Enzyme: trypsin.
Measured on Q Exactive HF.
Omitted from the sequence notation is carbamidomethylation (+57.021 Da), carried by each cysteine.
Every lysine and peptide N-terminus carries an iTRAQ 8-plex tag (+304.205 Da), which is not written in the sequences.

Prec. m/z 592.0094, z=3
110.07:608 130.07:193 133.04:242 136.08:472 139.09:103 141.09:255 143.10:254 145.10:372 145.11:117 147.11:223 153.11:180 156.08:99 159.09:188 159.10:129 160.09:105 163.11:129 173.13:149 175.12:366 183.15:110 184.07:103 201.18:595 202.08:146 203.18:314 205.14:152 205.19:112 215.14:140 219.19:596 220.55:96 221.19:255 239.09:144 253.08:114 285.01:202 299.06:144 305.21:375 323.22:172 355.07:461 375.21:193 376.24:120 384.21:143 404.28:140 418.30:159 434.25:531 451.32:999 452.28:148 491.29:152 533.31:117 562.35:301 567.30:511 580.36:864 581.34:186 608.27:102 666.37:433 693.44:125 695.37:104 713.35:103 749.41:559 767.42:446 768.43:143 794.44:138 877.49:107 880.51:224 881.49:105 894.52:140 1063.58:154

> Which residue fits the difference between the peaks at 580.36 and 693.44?
Here the gap is 113.08, a match for leucine or isoleucine (L/I) with its residue mass of 113.08.

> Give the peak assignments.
{"y1 +K": 451.32, "y2 +E": 580.36, "y3 +I": 693.44, "y5 +NS": 894.52, "b1 +F": 452.28, "b2 +D": 567.30, "b3 +V": 666.37, "b4 +T": 767.42, "b5 +I": 880.51, "y2-H2O": 562.35, "y5-NH3": 877.49, "b4-H2O": 749.41, "b7-H2O": 1063.58}

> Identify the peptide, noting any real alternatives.
1. FDVTINSIEK [99%]

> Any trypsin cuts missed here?
It has none.

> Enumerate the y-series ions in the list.
y1, y2, y3 and y5.